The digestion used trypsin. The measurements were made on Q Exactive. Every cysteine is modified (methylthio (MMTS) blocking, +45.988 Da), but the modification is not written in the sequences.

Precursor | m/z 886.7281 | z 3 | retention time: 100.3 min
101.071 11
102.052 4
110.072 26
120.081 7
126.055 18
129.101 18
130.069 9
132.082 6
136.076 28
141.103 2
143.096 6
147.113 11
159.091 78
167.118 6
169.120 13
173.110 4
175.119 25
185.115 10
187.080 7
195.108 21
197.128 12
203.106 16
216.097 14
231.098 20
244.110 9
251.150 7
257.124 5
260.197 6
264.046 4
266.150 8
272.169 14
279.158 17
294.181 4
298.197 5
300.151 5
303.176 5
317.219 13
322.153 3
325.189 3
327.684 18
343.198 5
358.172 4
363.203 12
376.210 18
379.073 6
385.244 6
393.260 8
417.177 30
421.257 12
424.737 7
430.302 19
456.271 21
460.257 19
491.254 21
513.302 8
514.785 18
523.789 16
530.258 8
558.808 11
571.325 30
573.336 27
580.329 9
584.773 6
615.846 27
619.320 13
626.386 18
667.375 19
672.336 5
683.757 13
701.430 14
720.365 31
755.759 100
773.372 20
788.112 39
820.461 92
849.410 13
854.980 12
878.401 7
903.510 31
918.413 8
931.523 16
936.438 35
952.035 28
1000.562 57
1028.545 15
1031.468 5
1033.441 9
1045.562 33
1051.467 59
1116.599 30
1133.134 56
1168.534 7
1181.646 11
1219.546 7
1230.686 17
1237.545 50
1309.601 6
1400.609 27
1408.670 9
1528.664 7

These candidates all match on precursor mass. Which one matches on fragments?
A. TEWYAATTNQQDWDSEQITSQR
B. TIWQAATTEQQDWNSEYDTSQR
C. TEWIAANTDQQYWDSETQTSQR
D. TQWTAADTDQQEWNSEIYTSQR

C (TEWIAANTDQQYWDSETQTSQR).

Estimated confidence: secure, 99%
Interpreted peaks:
175.119	y1
303.176	y2
491.254	y4
619.320	y5
720.365	y6
849.410	y7
936.438	y8
1051.467	y9
1237.545	y10
1400.609	y11
1528.664	y12
231.098	b2
417.177	b3
530.258	b4
672.336	b6
1219.546	y10-H2O
203.106	a2
257.124	internal AAN
358.172	internal AANT
101.071	Imm-Q
136.076	Imm-Y
159.091	Imm-W